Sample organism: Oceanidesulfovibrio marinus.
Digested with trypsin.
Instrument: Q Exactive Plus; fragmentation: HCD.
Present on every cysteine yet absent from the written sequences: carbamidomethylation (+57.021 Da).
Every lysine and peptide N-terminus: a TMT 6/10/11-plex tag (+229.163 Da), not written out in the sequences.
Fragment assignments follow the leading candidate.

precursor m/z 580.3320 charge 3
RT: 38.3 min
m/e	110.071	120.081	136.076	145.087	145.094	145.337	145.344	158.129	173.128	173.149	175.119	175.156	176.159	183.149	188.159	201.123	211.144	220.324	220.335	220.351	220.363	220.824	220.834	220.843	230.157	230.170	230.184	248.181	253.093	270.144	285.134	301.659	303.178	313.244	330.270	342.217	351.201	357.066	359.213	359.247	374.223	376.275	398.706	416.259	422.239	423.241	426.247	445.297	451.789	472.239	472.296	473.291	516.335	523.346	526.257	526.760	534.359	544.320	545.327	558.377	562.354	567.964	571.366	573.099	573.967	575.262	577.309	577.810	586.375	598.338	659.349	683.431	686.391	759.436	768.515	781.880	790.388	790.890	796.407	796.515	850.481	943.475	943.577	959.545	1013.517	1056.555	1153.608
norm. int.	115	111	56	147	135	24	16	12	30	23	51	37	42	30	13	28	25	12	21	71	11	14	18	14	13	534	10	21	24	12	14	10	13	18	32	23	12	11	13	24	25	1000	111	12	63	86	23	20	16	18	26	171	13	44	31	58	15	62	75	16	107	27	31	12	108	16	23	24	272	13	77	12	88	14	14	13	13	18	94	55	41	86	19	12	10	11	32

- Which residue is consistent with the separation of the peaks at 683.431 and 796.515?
  The match is leucine or isoleucine (L/I): gap 113.084, residue mass 113.084.

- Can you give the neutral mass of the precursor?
  It is 1737.974 Da, since (m/z − 1.00728) × 3 gives that value.

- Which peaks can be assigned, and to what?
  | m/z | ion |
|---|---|
| 175.119 | y1 |
| 303.178 | y2 |
| 416.259 | y3 |
| 544.320 | y4 |
| 659.349 | y5 |
| 796.407 | y6 |
| 398.706 | y6 2+ |
| 943.475 | y7 |
| 472.239 | y7 2+ |
| 1056.555 | y8 |
| 1153.608 | y9 |
| 577.309 | y9 2+ |
| 374.223 | b2 |
| 473.291 | b3 |
| 586.375 | b4 |
| 683.431 | b5 |
| 796.515 | b6 |
| 943.577 | b7 |
| 598.338 | b9 2+ |
| 445.297 | a3 |
| 558.377 | a4 |
| 768.515 | a6 |
| 110.071 | Imm-H |
| 120.081 | Imm-F |
| 230.170 | intact tag |
| 577.810 | y9 2+ isotope |

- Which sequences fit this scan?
  GSVIPLFHDQIQR
P(correct): 0.99

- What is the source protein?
  NAD-dependent epimerase/dehydratase family protein (E8L03_01300, A0ABX6NAL7), residues 190 to 202 (shared; other genes: 1).

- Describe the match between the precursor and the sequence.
  The error is +0.7 ppm relative to the theoretical m/z of 580.3316.

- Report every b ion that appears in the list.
  b2, b3, b4, b5, b6, b7 and b9.

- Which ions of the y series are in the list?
  y1, y2, y3, y4, y5, y6, y7, y8 and y9.